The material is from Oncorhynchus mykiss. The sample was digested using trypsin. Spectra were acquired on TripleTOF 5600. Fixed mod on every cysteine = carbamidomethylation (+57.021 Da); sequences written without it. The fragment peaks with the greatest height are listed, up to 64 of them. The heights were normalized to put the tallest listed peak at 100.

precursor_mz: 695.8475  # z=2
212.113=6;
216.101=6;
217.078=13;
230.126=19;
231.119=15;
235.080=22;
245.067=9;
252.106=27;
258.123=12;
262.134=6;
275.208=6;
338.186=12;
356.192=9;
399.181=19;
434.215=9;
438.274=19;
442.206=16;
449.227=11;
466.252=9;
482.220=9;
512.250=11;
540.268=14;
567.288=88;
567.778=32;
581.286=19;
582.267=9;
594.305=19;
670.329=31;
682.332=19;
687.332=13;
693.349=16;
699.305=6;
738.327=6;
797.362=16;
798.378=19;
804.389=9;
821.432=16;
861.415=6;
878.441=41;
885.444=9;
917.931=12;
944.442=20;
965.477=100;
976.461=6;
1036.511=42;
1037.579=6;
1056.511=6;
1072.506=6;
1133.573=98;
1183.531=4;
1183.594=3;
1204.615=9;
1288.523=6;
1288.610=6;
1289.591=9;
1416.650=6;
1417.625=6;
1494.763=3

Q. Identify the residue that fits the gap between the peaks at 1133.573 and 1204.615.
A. Taking the difference yields 71.042, in agreement with alanine (A), residue mass 71.037.

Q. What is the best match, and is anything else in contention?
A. WAPASGQVQQYR [0.99]

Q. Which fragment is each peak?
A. y2 +YR (338.19) | y4 +QQ (594.31) | y6 +QV (821.43) | y7 +G (878.44) | y8 +S (965.48) | y9 +A (1036.51) | y10 +P (1133.57) | y10²⁺ (567.29) | y11 +A (1204.62) | b2 +WA (258.12) | y6-NH3 (804.39) | y7-NH3 (861.42) | a2 (230.13) | precursor-NH3²⁺ (687.33) | QVQ internal (356.19)

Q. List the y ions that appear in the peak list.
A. y2, y4, y6, y7, y8, y9, y10 and y11.

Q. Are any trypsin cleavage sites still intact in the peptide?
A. No, none.